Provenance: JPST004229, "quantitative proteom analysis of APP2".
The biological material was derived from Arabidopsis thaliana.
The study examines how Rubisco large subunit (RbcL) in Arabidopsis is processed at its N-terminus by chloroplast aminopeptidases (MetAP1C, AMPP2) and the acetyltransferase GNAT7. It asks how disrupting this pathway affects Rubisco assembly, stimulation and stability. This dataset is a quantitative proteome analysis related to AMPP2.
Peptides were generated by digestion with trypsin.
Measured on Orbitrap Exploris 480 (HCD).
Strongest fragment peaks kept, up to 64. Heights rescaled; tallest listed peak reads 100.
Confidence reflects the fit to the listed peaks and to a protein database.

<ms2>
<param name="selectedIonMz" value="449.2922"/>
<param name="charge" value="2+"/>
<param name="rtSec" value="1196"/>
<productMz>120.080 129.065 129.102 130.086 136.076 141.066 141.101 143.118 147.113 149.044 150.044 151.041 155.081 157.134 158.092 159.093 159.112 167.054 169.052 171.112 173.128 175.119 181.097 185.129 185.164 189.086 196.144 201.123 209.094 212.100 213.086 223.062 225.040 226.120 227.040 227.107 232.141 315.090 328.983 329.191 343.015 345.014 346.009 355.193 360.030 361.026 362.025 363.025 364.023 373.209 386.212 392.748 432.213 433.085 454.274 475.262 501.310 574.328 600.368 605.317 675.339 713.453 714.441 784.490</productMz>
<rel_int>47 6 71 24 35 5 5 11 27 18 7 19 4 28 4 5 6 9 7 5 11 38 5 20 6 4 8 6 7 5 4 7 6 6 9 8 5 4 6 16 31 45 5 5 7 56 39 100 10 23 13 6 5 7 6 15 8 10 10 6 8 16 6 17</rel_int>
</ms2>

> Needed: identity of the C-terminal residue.
K (lysine).

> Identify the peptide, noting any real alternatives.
{"IALVKPEK": "99%"}

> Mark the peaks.
147.113 [y1], 373.209 [y3], 501.310 [y4], 600.368 [y5], 713.453 [y6], 784.490 [y7], 392.748 [y7++], 185.129 [b2], 129.102 [y1-H2O], 130.086 [y1-NH3], 355.193 [y3-H2O], 157.134 [a2]

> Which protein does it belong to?
Double-stranded DNA-binding family protein (PDCD5, F4I354), residues 55 to 62; number of other genes with the same peptide: 2.

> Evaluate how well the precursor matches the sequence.
Taking 449.2920 as the calculated m/z, the error equals +0.4 ppm.

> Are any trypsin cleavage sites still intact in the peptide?
Missed cleavages: none.

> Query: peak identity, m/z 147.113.
m/z 147.113 is assigned as y1, that is, the last residue (K), charge 1+.